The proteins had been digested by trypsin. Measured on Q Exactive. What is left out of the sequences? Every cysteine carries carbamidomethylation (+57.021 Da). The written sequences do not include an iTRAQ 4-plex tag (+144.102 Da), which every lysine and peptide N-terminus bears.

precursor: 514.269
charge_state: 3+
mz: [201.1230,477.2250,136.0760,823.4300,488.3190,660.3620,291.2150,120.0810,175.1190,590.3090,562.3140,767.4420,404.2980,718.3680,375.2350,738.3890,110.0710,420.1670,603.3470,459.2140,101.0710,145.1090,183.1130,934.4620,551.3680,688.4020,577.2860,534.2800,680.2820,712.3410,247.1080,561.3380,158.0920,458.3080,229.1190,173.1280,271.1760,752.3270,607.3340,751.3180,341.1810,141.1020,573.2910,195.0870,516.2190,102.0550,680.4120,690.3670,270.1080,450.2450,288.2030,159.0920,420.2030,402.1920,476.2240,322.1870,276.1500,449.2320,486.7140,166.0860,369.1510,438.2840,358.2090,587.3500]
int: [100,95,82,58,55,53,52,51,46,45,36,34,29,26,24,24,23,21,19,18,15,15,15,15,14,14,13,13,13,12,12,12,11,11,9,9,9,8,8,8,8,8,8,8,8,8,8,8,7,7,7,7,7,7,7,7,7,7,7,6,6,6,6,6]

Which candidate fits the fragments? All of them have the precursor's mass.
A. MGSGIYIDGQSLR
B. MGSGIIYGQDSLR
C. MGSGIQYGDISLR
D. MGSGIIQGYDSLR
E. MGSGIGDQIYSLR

Answer: C
b and y ions matched to peaks: 7 for A, 7 for B, 12 for C, 7 for D and 7 for E.

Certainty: 99%
Ion assignments: 101.0710 (imm Q) | 136.0760 (imm Y) | 145.1090 (tag ion) | 158.0920 (y1-NH3) | 173.1280 (int. IS-CO) | 175.1190 (y1) | 183.1130 (int. IS-H2O) | 201.1230 (int. IS) | 229.1190 (int. DI) | 271.1760 (y2-NH3) | 276.1500 (b1) | 288.2030 (y2) | 358.2090 (y3-NH3) | 375.2350 (y3) | 402.1920 (b3-H2O) | 420.2030 (b3) | 449.2320 (a4) | 459.2140 (b4-H2O) | 477.2250 (b4) | 488.3190 (y4) | 562.3140 (a5) | 590.3090 (b5) | 603.3470 (y5) | 660.3620 (y6) | 718.3680 (b6) | 823.4300 (y7) | 934.4620 (y8-NH3)